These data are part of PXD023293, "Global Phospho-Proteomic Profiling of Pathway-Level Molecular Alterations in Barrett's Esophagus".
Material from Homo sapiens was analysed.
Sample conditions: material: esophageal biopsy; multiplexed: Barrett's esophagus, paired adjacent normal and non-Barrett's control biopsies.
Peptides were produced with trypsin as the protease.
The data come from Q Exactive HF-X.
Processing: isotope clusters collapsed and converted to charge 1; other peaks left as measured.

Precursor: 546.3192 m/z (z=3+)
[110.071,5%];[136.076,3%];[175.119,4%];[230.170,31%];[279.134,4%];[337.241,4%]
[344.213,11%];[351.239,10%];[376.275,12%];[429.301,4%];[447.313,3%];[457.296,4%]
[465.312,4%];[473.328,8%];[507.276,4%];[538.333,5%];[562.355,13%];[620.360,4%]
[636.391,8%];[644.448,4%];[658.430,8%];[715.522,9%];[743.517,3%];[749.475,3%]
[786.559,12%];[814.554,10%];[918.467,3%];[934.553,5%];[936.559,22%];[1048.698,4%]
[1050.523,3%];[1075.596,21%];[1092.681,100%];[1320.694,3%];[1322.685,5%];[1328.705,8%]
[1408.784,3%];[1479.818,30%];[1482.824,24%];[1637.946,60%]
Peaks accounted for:
ion	m/z
tag ion	230.170
b6	1075.596
y2	562.355
y1	376.275
a3	715.522
b2	644.448
y7	1050.523
b3	743.517
Peptide matches:
#1 (tmt)-K(tmt)GVC(cam)GDWK(tmt) | good
Calculated monoisotopic mass: 1635.9375 Da; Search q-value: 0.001; Neutral mass: 1635.936 Da; Residues the ladder does not order: C4-D6